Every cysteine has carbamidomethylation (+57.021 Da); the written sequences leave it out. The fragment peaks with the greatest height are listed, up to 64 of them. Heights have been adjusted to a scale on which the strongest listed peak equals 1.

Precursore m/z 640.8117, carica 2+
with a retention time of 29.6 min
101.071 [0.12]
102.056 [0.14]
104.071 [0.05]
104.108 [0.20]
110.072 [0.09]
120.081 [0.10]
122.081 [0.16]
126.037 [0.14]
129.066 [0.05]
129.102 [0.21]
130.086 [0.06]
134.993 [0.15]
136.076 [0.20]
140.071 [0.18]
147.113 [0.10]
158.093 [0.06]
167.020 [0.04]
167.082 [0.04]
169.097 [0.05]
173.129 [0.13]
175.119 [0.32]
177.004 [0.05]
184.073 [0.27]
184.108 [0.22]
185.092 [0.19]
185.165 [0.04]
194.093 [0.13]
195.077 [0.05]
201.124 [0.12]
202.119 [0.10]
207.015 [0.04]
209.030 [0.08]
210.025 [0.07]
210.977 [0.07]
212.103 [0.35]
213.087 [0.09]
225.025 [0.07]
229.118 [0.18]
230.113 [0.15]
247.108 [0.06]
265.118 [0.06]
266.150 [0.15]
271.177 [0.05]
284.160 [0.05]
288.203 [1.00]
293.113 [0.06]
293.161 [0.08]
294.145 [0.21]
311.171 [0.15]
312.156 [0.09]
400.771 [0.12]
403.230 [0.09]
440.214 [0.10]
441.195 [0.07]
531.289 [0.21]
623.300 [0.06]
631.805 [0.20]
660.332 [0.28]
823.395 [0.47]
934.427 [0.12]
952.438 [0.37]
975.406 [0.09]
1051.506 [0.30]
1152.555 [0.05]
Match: QTVEYEQDLR
Confidence in the match: firm, 99%
Molecular formula: C54H85N15O21
Mass error: +3.4 ppm
Residues whose order the peaks leave open: none
Annotated peaks:
101.071 [0.12] <a1>
102.056 [0.14] <Imm-E>
104.071 [0.05] <?>
104.108 [0.20] <?>
110.072 [0.09] <?>
120.081 [0.10] <?>
122.081 [0.16] <?>
126.037 [0.14] <?>
129.066 [0.05] <?>
129.102 [0.21] <?>
130.086 [0.06] <?>
134.993 [0.15] <?>
136.076 [0.20] <Imm-Y>
140.071 [0.18] <?>
147.113 [0.10] <?>
158.093 [0.06] <y1-17>
167.020 [0.04] <?>
167.082 [0.04] <?>
169.097 [0.05] <?>
173.129 [0.13] <internal-TV-28>
175.119 [0.32] <y1>
177.004 [0.05] <?>
184.073 [0.27] <?>
184.108 [0.22] <?>
185.092 [0.19] <?>
185.165 [0.04] <?>
194.093 [0.13] <?>
195.077 [0.05] <?>
201.124 [0.12] <internal-TV>
202.119 [0.10] <a2>
207.015 [0.04] <?>
209.030 [0.08] <?>
210.025 [0.07] <?>
210.977 [0.07] <?>
212.103 [0.35] <b2-18>
213.087 [0.09] <b2-17>
225.025 [0.07] <?>
229.118 [0.18] <internal-VE>
230.113 [0.15] <b2>
247.108 [0.06] <?>
265.118 [0.06] <internal-EY-28>
266.150 [0.15] <?>
271.177 [0.05] <y2-17>
284.160 [0.05] <?>
288.203 [1.00] <y2>
293.113 [0.06] <internal-EY>
293.161 [0.08] <?>
294.145 [0.21] <?>
311.171 [0.15] <b3-18>
312.156 [0.09] <b3-17>
400.771 [0.12] <?>
403.230 [0.09] <y3>
440.214 [0.10] <b4-18>
441.195 [0.07] <b4-17>
531.289 [0.21] <y4>
623.300 [0.06] <?>
631.805 [0.20] <precursor-18^2+>
660.332 [0.28] <y5>
823.395 [0.47] <y6>
934.427 [0.12] <y7-18>
952.438 [0.37] <y7>
975.406 [0.09] <b8-18>
1051.506 [0.30] <y8>
1152.555 [0.05] <y9>

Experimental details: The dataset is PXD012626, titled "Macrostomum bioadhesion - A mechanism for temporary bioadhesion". Derived from Macrostomum lignano. Experimental condition: strain: DV1. Enzyme: trypsin. Data were collected with HCD fragmentation on Q Exactive.